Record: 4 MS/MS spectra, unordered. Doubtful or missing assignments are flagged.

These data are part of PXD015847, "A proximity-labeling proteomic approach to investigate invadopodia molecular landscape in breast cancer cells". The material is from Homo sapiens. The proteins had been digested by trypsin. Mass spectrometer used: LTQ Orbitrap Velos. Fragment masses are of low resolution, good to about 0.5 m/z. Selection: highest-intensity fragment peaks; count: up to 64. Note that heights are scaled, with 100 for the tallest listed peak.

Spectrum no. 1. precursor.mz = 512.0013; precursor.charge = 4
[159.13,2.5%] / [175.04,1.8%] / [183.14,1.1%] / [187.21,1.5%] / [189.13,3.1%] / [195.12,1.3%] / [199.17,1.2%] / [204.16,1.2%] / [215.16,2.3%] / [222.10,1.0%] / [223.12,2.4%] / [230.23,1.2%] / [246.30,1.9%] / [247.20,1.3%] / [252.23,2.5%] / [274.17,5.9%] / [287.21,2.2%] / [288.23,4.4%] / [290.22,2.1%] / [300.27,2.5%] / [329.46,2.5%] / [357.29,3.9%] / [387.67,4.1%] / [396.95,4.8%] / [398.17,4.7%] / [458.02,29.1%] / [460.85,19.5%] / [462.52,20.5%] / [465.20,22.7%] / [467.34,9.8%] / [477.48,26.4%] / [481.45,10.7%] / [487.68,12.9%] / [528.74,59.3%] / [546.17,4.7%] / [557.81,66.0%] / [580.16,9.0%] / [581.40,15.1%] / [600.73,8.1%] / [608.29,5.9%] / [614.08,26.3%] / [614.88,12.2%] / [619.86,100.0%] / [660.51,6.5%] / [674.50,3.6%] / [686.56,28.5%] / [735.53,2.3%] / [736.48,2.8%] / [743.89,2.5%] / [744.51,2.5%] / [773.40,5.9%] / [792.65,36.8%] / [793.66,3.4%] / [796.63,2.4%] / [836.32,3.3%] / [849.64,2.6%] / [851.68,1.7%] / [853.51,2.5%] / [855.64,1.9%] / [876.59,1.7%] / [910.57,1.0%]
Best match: STWSPDPIGH(cam)NPTHLSNK
Confidence: weak, 45%
Runners-up: STWSPDPIGHNPTH(cam)LSNK [very weak, 20%]
The site of the modification is ambiguous.
Assigned peaks, taking the likeliest candidate:
[159.13,2.5%] [W immonium] / [175.04,1.8%] [unknown] / [183.14,1.1%] [unknown] / [187.21,1.5%] [unknown] / [189.13,3.1%] [b2] / [195.12,1.3%] [unknown] / [199.17,1.2%] [unknown] / [204.16,1.2%] [unknown] / [215.16,2.3%] [unknown] / [222.10,1.0%] [unknown] / [223.12,2.4%] [unknown] / [230.23,1.2%] [unknown] / [246.30,1.9%] [unknown] / [247.20,1.3%] [unknown] / [252.23,2.5%] [unknown] / [274.17,5.9%] [unknown] / [287.21,2.2%] [unknown] / [288.23,4.4%] [unknown] / [290.22,2.1%] [unknown] / [300.27,2.5%] [unknown] / [329.46,2.5%] [unknown] / [357.29,3.9%] [unknown] / [387.67,4.1%] [unknown] / [396.95,4.8%] [unknown] / [398.17,4.7%] [unknown] / [458.02,29.1%] [y12+++] / [460.85,19.5%] [unknown] / [462.52,20.5%] [unknown] / [465.20,22.7%] [unknown] / [467.34,9.8%] [unknown] / [477.48,26.4%] [unknown] / [481.45,10.7%] [unknown] / [487.68,12.9%] [unknown] / [528.74,59.3%] [y14+++] / [546.17,4.7%] [unknown] / [557.81,66.0%] [y15+++] / [580.16,9.0%] [unknown] / [581.40,15.1%] [y10++ or y5-NH3] / [600.73,8.1%] [unknown] / [608.29,5.9%] [unknown] / [614.08,26.3%] [unknown] / [614.88,12.2%] [unknown] / [619.86,100.0%] [y16+++] / [660.51,6.5%] [unknown] / [674.50,3.6%] [unknown] / [686.56,28.5%] [y12++] / [735.53,2.3%] [unknown] / [736.48,2.8%] [unknown] / [743.89,2.5%] [y13++] / [744.51,2.5%] [unknown] / [773.40,5.9%] [unknown] / [792.65,36.8%] [y14++] / [793.66,3.4%] [unknown] / [796.63,2.4%] [unknown] / [836.32,3.3%] [unknown] / [849.64,2.6%] [b15++] / [851.68,1.7%] [unknown] / [853.51,2.5%] [unknown] / [855.64,1.9%] [unknown] / [876.59,1.7%] [unknown] / [910.57,1.0%] [unknown]

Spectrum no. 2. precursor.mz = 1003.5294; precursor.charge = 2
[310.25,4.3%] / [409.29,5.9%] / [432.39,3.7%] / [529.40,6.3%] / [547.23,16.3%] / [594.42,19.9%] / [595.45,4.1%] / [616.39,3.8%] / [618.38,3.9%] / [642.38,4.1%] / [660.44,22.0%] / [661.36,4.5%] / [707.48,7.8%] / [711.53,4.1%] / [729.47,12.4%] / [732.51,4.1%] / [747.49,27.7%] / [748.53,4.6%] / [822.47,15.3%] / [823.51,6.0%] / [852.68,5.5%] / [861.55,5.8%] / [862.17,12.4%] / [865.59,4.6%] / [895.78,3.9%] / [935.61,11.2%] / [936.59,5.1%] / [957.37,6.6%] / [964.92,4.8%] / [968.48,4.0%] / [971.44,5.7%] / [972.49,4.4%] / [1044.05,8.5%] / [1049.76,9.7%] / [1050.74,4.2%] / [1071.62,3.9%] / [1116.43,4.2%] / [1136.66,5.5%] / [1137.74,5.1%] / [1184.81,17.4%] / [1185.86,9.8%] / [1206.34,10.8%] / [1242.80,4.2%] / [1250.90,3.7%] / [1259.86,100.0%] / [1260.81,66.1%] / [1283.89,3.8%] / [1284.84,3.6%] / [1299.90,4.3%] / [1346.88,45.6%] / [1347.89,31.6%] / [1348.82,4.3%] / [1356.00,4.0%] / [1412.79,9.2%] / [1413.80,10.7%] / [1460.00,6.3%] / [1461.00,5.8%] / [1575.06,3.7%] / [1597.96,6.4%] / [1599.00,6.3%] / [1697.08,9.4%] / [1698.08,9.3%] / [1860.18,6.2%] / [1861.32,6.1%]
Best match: (ac)-LEFDLSPLNLDIGQVYK
Confidence: strong, 85%
Error: +1.7 ppm
Assigned peaks:
[310.25,4.3%] [y2] / [409.29,5.9%] [y3] / [432.39,3.7%] [b3] / [529.40,6.3%] [b4-H2O] / [547.23,16.3%] [b4] / [594.42,19.9%] [y5] / [595.45,4.1%] [y5 13C] / [616.39,3.8%] [unknown] / [618.38,3.9%] [unknown] / [642.38,4.1%] [b5-H2O] / [660.44,22.0%] [b5] / [661.36,4.5%] [b5 13C] / [707.48,7.8%] [y6] / [711.53,4.1%] [unknown] / [729.47,12.4%] [b6-H2O] / [732.51,4.1%] [unknown] / [747.49,27.7%] [b6] / [748.53,4.6%] [b6 13C] / [822.47,15.3%] [y7] / [823.51,6.0%] [y7 13C] / [852.68,5.5%] [unknown] / [861.55,5.8%] [y15++] / [862.17,12.4%] [unknown] / [865.59,4.6%] [unknown] / [895.78,3.9%] [unknown] / [935.61,11.2%] [y8] / [936.59,5.1%] [y8 13C] / [957.37,6.6%] [unknown] / [964.92,4.8%] [unknown] / [968.48,4.0%] [unknown] / [971.44,5.7%] [unknown] / [972.49,4.4%] [unknown] / [1044.05,8.5%] [unknown] / [1049.76,9.7%] [y9] / [1050.74,4.2%] [y9 13C] / [1071.62,3.9%] [b9] / [1116.43,4.2%] [unknown] / [1136.66,5.5%] [unknown] / [1137.74,5.1%] [unknown] / [1184.81,17.4%] [b10] / [1185.86,9.8%] [b10 13C] / [1206.34,10.8%] [unknown] / [1242.80,4.2%] [y11-NH3] / [1250.90,3.7%] [unknown] / [1259.86,100.0%] [y11] / [1260.81,66.1%] [y11 13C] / [1283.89,3.8%] [unknown] / [1284.84,3.6%] [unknown] / [1299.90,4.3%] [b11] / [1346.88,45.6%] [y12] / [1347.89,31.6%] [y12 13C] / [1348.82,4.3%] [unknown] / [1356.00,4.0%] [unknown] / [1412.79,9.2%] [b12] / [1413.80,10.7%] [unknown] / [1460.00,6.3%] [y13] / [1461.00,5.8%] [y13 13C] / [1575.06,3.7%] [y14] / [1597.96,6.4%] [b14] / [1599.00,6.3%] [b14 13C] / [1697.08,9.4%] [b15] / [1698.08,9.3%] [b15 13C] / [1860.18,6.2%] [b16] / [1861.32,6.1%] [b16 13C]

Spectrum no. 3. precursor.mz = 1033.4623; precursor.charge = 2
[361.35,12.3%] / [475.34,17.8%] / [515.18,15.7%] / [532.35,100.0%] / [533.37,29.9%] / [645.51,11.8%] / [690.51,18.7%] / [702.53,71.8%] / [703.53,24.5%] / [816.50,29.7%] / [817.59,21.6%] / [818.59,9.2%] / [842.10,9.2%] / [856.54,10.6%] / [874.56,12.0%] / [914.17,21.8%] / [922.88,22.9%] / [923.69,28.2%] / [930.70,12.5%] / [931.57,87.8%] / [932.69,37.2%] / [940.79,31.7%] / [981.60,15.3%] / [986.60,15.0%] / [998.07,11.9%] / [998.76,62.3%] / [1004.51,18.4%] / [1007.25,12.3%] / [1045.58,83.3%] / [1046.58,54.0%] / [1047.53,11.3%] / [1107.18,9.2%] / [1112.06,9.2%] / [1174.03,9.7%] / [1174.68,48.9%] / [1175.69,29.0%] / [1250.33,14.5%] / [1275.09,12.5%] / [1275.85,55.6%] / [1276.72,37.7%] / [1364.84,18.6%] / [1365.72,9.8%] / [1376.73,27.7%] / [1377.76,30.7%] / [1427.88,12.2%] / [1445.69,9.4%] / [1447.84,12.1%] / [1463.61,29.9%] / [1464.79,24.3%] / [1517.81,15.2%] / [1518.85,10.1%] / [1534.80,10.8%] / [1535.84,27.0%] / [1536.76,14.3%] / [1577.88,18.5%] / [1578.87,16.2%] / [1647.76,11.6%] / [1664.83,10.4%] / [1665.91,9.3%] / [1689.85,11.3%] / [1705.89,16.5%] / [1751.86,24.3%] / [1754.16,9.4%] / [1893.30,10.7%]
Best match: SVQSSNSTTENNN(deam)GLGNWR
Confidence: weak, 50%
Runners-up: SVQSSNSTTENN(deam)NGLGNWR [very weak, 35%]; SVQSSNSTTEN(deam)NNGLGNWR [very weak, 15%]
The site of the modification is ambiguous.
Assigned peaks, taking the likeliest candidate:
[361.35,12.3%] [y2] / [475.34,17.8%] [y3] / [515.18,15.7%] [unknown] / [532.35,100.0%] [y4] / [533.37,29.9%] [y4 13C] / [645.51,11.8%] [y5] / [690.51,18.7%] [b7] / [702.53,71.8%] [y6] / [703.53,24.5%] [y6 13C] / [816.50,29.7%] [unknown] / [817.59,21.6%] [unknown] / [818.59,9.2%] [unknown] / [842.10,9.2%] [unknown] / [856.54,10.6%] [unknown] / [874.56,12.0%] [b9-H2O] / [914.17,21.8%] [unknown] / [922.88,22.9%] [unknown] / [923.69,28.2%] [unknown] / [930.70,12.5%] [unknown] / [931.57,87.8%] [y8] / [932.69,37.2%] [y8 13C] / [940.79,31.7%] [y17++] / [981.60,15.3%] [unknown] / [986.60,15.0%] [unknown] / [998.07,11.9%] [unknown] / [998.76,62.3%] [unknown] / [1004.51,18.4%] [b10-NH3] / [1007.25,12.3%] [unknown] / [1045.58,83.3%] [y9] / [1046.58,54.0%] [y9 13C] / [1047.53,11.3%] [unknown] / [1107.18,9.2%] [unknown] / [1112.06,9.2%] [unknown] / [1174.03,9.7%] [unknown] / [1174.68,48.9%] [y10] / [1175.69,29.0%] [y10 13C] / [1250.33,14.5%] [unknown] / [1275.09,12.5%] [unknown] / [1275.85,55.6%] [y11] / [1276.72,37.7%] [y11 13C] / [1364.84,18.6%] [unknown] / [1365.72,9.8%] [unknown] / [1376.73,27.7%] [y12] / [1377.76,30.7%] [unknown] / [1427.88,12.2%] [unknown] / [1445.69,9.4%] [unknown] / [1447.84,12.1%] [unknown] / [1463.61,29.9%] [unknown] / [1464.79,24.3%] [unknown] / [1517.81,15.2%] [b15-NH3] / [1518.85,10.1%] [b15-NH3 13C] / [1534.80,10.8%] [b15] / [1535.84,27.0%] [unknown] / [1536.76,14.3%] [unknown] / [1577.88,18.5%] [y14] / [1578.87,16.2%] [y14 13C] / [1647.76,11.6%] [unknown] / [1664.83,10.4%] [y15] / [1665.91,9.3%] [y15 13C] / [1689.85,11.3%] [unknown] / [1705.89,16.5%] [b17] / [1751.86,24.3%] [y16] / [1754.16,9.4%] [unknown] / [1893.30,10.7%] [unknown]

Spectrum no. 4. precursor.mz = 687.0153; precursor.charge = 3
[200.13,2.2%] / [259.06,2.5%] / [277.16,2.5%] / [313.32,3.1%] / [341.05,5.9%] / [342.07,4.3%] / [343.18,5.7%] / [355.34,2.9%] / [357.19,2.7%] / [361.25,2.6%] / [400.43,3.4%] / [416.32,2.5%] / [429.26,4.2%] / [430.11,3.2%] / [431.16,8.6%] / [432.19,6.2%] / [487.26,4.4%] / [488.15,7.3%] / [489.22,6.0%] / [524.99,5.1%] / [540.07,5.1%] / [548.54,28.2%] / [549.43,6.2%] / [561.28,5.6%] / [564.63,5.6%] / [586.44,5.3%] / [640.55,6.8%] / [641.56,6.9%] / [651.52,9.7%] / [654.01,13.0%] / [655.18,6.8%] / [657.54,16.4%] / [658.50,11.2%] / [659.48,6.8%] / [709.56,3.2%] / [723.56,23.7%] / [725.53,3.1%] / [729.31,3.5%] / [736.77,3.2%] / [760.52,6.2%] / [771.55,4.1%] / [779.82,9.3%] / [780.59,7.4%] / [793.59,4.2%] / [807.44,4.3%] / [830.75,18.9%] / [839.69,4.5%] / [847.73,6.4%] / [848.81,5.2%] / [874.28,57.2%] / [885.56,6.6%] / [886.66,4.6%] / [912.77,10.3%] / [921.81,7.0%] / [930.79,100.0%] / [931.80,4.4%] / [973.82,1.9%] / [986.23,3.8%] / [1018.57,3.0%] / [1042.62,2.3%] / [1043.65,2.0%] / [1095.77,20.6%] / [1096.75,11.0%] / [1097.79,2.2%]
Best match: AQLSTILEE(cam)EKAQQEER
Confidence: very weak, 30%
Runners-up: AQLSTILE(cam)EEKAQQEER [very weak, 25%]; AQLSTILEEE(cam)KAQQEER [very weak, 10%]; AQLSTILEEEKAQQEE(cam)R [very weak, 5%]
The site of the modification is ambiguous.
Assigned peaks, taking the likeliest candidate:
[200.13,2.2%] [b2] / [259.06,2.5%] [unknown] / [277.16,2.5%] [unknown] / [313.32,3.1%] [b3] / [341.05,5.9%] [unknown] / [342.07,4.3%] [unknown] / [343.18,5.7%] [unknown] / [355.34,2.9%] [unknown] / [357.19,2.7%] [unknown] / [361.25,2.6%] [unknown] / [400.43,3.4%] [unknown] / [416.32,2.5%] [unknown] / [429.26,4.2%] [unknown] / [430.11,3.2%] [unknown] / [431.16,8.6%] [unknown] / [432.19,6.2%] [unknown] / [487.26,4.4%] [unknown] / [488.15,7.3%] [unknown] / [489.22,6.0%] [unknown] / [524.99,5.1%] [unknown] / [540.07,5.1%] [unknown] / [548.54,28.2%] [unknown] / [549.43,6.2%] [unknown] / [561.28,5.6%] [y4] / [564.63,5.6%] [unknown] / [586.44,5.3%] [unknown] / [640.55,6.8%] [unknown] / [641.56,6.9%] [unknown] / [651.52,9.7%] [unknown] / [654.01,13.0%] [unknown] / [655.18,6.8%] [unknown] / [657.54,16.4%] [unknown] / [658.50,11.2%] [unknown] / [659.48,6.8%] [unknown] / [709.56,3.2%] [unknown] / [723.56,23.7%] [y11++] / [725.53,3.1%] [unknown] / [729.31,3.5%] [unknown] / [736.77,3.2%] [unknown] / [760.52,6.2%] [unknown] / [771.55,4.1%] [unknown] / [779.82,9.3%] [y12++] / [780.59,7.4%] [unknown] / [793.59,4.2%] [unknown] / [807.44,4.3%] [unknown] / [830.75,18.9%] [y13++] / [839.69,4.5%] [unknown] / [847.73,6.4%] [unknown] / [848.81,5.2%] [unknown] / [874.28,57.2%] [y14++] / [885.56,6.6%] [unknown] / [886.66,4.6%] [unknown] / [912.77,10.3%] [unknown] / [921.81,7.0%] [unknown] / [930.79,100.0%] [y15++] / [931.80,4.4%] [unknown] / [973.82,1.9%] [unknown] / [986.23,3.8%] [unknown] / [1018.57,3.0%] [unknown] / [1042.62,2.3%] [b9] / [1043.65,2.0%] [unknown] / [1095.77,20.6%] [unknown] / [1096.75,11.0%] [unknown] / [1097.79,2.2%] [unknown]